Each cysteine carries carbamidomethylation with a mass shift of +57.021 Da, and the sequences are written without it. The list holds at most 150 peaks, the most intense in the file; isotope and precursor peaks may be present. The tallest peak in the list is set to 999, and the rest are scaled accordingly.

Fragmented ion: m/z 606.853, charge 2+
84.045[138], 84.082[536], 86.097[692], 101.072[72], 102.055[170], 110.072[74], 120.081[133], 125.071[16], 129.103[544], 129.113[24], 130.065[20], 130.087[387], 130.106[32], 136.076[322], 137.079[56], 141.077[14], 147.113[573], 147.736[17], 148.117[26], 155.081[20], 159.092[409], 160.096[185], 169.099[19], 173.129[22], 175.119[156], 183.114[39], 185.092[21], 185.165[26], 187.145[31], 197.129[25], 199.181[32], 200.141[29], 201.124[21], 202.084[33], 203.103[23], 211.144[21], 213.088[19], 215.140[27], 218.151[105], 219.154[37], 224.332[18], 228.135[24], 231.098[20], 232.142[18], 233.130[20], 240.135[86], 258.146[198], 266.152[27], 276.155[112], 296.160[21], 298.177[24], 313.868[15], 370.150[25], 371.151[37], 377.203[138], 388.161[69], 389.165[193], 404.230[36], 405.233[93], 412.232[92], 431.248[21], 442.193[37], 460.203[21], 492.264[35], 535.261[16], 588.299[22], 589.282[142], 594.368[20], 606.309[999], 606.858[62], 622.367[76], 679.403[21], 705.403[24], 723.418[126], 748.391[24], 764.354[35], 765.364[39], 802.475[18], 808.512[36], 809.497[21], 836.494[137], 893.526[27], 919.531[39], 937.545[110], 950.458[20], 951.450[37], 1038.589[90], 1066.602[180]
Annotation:
m/z 147.113: y1
m/z 276.155: y2
m/z 377.203: y3
m/z 412.232: b3
m/z 622.367: b5
m/z 723.418: b6
m/z 836.494: b7
m/z 937.545: b8
m/z 1066.602: b9
m/z 129.103: y1-H2O
m/z 130.087: y1-NH3
m/z 258.146: y2-H2O
m/z 492.264: b4-NH3
m/z 705.403: b6-H2O
m/z 919.531: b8-H2O
m/z 228.135: a2
m/z 594.368: a5
m/z 1038.589: a9
m/z 84.045: imm(E-H2O)
m/z 84.082: imm(K-NH3)
m/z 86.097: imm(L/I)
m/z 102.055: imm(E)
m/z 129.113: imm(R)
m/z 148.117: y1 13C
Assignment: (fo)-LNRPLTLTEK, probability 0.70
Precursor neutral mass: 1211.691 Da

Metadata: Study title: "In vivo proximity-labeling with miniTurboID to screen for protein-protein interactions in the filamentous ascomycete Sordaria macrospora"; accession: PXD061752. The biological material was derived from Sordaria macrospora. Mycelium grown 3 days in BMM, biotin pulse; lysis, Strep-Tactin affinity capture of biotinylated proteins, SDS-PAGE, in-gel trypsin digestion, C18 StageTips; nanoLC C18 on Q Exactive HF, data-dependent top10 HCD; MaxQuant LFQ. Proteins were cut into peptides with trypsin. The data come from Q Exactive HF. Where isotope peaks gave a fragment's charge, it was converted to its singly charged m/z.